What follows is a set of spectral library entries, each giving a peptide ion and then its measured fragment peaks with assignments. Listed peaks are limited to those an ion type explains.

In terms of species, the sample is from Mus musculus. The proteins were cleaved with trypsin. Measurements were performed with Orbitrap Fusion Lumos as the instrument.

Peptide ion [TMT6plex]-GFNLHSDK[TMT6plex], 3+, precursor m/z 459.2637
120.08 7 imm F
225.10 5 internal HS
230.17 45 cleaved tag
251.15 3 internal LH
259.20 2 a1
287.19 12 b1
349.20 4 y4-H2O++
358.20 3 y4++
376.28 46 y1
406.27 13 a2
434.26 31 b2
491.30 15 y2
520.31 25 a3
548.30 100 b3
560.33 2 y3-H2O
578.34 45 y3
633.39 33 a4
661.39 21 b4
697.38 3 y4-H2O
715.40 7 y4
Probability correct: 99%

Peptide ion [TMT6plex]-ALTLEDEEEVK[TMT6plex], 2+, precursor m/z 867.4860
230.17 100 cleaved tag
273.21 29 a1
301.21 54 b1
376.28 43 y1
386.30 11 a2
414.29 23 b2
475.34 16 y2
487.34 6 a3
497.33 6 b3-H2O
515.34 23 b3
600.43 4 a4
604.39 8 y3
610.41 8 b4-H2O
628.42 11 b4
733.43 7 y4
757.47 16 b5
844.46 5 y5-H2O
862.47 11 y5
872.49 21 b6
973.54 5 a7
977.50 8 y6
1001.54 10 b7
1106.54 8 y7
1130.58 7 b8
1259.62 10 b9
1320.67 5 y9
Probability correct: 99%

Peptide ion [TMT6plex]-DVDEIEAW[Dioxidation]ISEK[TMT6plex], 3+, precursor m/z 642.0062
230.17 27 cleaved tag
243.13 2 internal EI
290.11 6 internal AW[Dioxidation]
345.20 10 b1
376.28 49 y1
416.27 4 a2
444.27 7 b2
487.31 5 y2-H2O
505.32 25 y2
559.29 46 b3
574.34 5 y3-H2O
592.35 83 y3
660.34 11 a4
687.42 3 y4-H2O
688.34 100 b4
705.44 15 y4
773.42 10 a5
801.42 37 b5
902.47 6 a6
906.48 4 y5-NH3
923.51 4 y5
930.46 35 b6
994.54 5 y6
1001.50 12 b7
1191.58 5 a8
1219.57 8 b8
Probability correct: 90%

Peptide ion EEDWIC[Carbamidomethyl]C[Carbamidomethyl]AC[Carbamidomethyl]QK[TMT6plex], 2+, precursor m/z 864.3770
133.04 12 imm C(cam)
159.09 100 imm W
204.08 6 internal C[Carbamidomethyl]A-CO
230.17 96 cleaved tag
231.10 9 a2
232.08 7 internal C[Carbamidomethyl]A
241.08 60 b2-H2O
245.08 6 internal ED
259.09 14 b2
274.12 42 internal DW-CO
302.11 29 internal DW
321.07 17 internal C[Carbamidomethyl]C[Carbamidomethyl]
356.11 69 b3-H2O
374.12 31 b3
376.28 64 y1
392.11 18 internal C[Carbamidomethyl]C[Carbamidomethyl]A
434.15 5 internal IC[Carbamidomethyl]C[Carbamidomethyl]
486.32 5 y2-H2O
487.31 15 y2-NH3
504.34 31 y2
532.20 9 a4
542.19 19 b4-H2O
560.20 5 b4
664.37 42 y3
735.40 28 y4
895.43 29 y5
1055.46 61 y6
1168.55 13 y7
Probability correct: 99%

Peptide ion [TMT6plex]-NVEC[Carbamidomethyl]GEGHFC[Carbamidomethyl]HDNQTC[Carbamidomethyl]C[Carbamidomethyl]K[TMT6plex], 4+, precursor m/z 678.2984
133.04 40 imm C(cam)
167.09 18 internal GH-CO
187.07 6 internal GE
195.09 15 internal GH
230.17 65 cleaved tag
253.09 15 internal HD
285.14 5 internal HF
298.10 14 internal C[Carbamidomethyl]H
316.22 5 a1
344.21 50 b1
348.67 7 y3++
367.14 7 internal HDN
376.28 66 y1
413.12 8 internal C[Carbamidomethyl]HD
415.29 22 a2
443.28 60 b2
445.17 7 internal HFC[Carbamidomethyl]
519.28 5 y2-NH3
527.17 7 internal C[Carbamidomethyl]HDN
536.31 100 y2
544.33 9 a3
556.75 34 b8++
557.90 12 b12+++
560.19 9 internal FC[Carbamidomethyl]HD
572.33 72 b3
595.92 14 b13+++
596.25 18 b13+++ iso1
630.29 16 b9++
696.34 76 y3
704.36 10 a4
710.30 16 b10++
732.36 20 b4
789.38 30 b5
797.39 40 y4
836.35 16 b12++
890.42 15 a6
893.37 10 b13++
908.42 12 y5-NH3
918.42 39 b6
957.43 6 b7-H2O
975.44 54 b7
1084.51 11 a8
1112.50 14 b8
1259.57 5 b9
Probability correct: 99%